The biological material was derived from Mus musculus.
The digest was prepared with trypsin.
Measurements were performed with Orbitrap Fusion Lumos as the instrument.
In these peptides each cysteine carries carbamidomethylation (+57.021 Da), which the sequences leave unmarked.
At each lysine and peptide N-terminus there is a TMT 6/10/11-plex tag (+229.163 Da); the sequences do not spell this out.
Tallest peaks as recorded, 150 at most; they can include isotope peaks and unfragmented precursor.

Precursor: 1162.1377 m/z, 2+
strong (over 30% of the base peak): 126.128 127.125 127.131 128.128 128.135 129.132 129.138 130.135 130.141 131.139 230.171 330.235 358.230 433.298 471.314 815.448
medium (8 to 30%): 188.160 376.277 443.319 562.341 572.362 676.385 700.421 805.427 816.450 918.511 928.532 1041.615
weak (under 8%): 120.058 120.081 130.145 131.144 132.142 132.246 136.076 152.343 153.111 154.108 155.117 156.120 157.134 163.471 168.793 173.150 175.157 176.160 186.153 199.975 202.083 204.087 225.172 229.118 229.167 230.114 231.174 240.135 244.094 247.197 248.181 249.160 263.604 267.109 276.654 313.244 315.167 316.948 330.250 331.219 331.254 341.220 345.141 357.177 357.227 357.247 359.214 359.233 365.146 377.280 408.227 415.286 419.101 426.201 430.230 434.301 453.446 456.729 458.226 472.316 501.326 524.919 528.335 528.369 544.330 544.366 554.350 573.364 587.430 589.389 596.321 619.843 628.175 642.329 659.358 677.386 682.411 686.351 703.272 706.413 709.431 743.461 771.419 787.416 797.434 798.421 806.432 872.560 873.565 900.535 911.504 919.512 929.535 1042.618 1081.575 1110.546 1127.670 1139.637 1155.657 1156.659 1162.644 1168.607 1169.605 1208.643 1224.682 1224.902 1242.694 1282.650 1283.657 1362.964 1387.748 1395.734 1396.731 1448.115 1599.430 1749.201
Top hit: QLTQDLLNSYIENEGK (confident, 99%)
PTMs: only the fixed ones; Formula: C96[13C]8H169N23[15N]2O34; Calculated mass: 2322.2473 Da; Error: +5.8 ppm; Share of listed intensity explained: 88%; Cleavages seen: 15 of 15; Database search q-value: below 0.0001; Organism: Mus musculus; Stretches of unproven order: none
Fragment ions: whole tag 230.171, b5 815.448, b1 358.230, tag reporter 129.132, tag reporter 130.141, tag reporter 128.135, tag reporter 130.135, tag reporter 127.131, tag reporter 127.125, tag reporter 129.138, tag reporter 126.128, tag reporter 131.139, tag reporter 128.128, a1 330.235, b2 471.314, y2 433.298, b6 928.532, b3 572.362, y4 676.385, y1 376.277, b5 iso1 816.450, y5 805.427, b4 700.421, b7 1041.615, y3 562.341, y6 918.511, a2 443.319, b8 1155.657, b6 iso1 929.535, a6 900.535, y9 1282.650, whole tag iso1 231.174, b5-NH3 798.421, internal-TQD 345.141, internal-QD 244.094, y3-H2O 544.330, Imm-Y 136.076, y8 1168.607, b1 iso1 359.233, internal-LTQD 458.226, y7 1081.575, a3 544.366, b4-H2O 682.411, b2 iso1 472.316, internal-QDL 357.177, y2 iso1 434.301, b3-H2O 554.350, y5-H2O 787.416, y10 1395.734, tag reporter 130.145, b9 1242.694, b8 iso1 1156.659, tag reporter iso1 132.142, y4-NH3 659.358, y2-H2O 415.286, tag reporter 131.144, b7 iso1 1042.618, y5 iso1 806.432, y4 iso1 677.386, internal-DL 229.118, internal-NSY 365.146, b3 iso1 573.364, b9-H2O 1224.682, b10-H2O 1387.748, y1 iso1 377.280, y9 iso1 1283.657, b6-NH3 911.504, y10 iso1 1396.731, internal-LLN 341.220, b5-H2O 797.434, internal-TQ 230.114, a8 1127.670, y6 iso1 919.512, internal-LNS 315.167, y8 iso1 1169.605, internal-NS 202.083